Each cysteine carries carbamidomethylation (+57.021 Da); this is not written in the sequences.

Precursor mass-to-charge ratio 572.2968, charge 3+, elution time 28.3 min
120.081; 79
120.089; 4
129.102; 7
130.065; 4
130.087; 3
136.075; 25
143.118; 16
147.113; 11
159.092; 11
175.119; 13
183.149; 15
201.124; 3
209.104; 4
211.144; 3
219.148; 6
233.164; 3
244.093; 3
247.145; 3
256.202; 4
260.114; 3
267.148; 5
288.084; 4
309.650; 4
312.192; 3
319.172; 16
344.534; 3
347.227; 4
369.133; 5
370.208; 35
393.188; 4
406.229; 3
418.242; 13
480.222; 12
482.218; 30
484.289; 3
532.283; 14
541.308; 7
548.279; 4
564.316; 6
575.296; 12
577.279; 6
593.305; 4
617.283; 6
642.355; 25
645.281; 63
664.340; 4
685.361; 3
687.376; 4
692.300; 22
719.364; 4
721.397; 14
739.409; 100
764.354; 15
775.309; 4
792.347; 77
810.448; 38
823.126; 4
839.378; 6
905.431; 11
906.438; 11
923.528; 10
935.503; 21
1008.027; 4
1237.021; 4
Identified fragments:
147.113  y1 +K
347.227  y3 +SL
484.289  y4 +H
541.308  y5 +G
642.355  y6 +T
739.409  y7 +P
370.208  y7(2+)
810.448  y8 +A
923.528  y9 +I
209.104  b2 +HA
369.133  b3 +C
482.218  b4 +L
645.281  b5 +Y
792.347  b6 +F
905.431  b7 +I
129.102  y1-H2O
130.087  y1-NH3
721.397  y7-H2O
617.283  a5
764.354  a6
201.124  internal SL
393.188  internal PTGH
480.222  internal PTGHS
593.305  internal PTGHSL
120.081  imm. F
136.075  imm. Y
906.438  b7 iso1
Call: HACLYFIAPTGHSLK, confident, 99%
Mods: only the fixed ones
Calculated monoisotopic mass: 1713.8661 Da
Precursor error: +1.4 ppm
Intensity explained: 70%
Bond coverage: 12 of 14
Protein's organism: Homo sapiens
Neutral mass: 1713.869 Da

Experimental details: The sample was prepared from Homo sapiens. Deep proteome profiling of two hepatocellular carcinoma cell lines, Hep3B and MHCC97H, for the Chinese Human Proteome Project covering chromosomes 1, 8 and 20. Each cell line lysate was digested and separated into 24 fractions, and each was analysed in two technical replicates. Fragment ions were generated by HCD.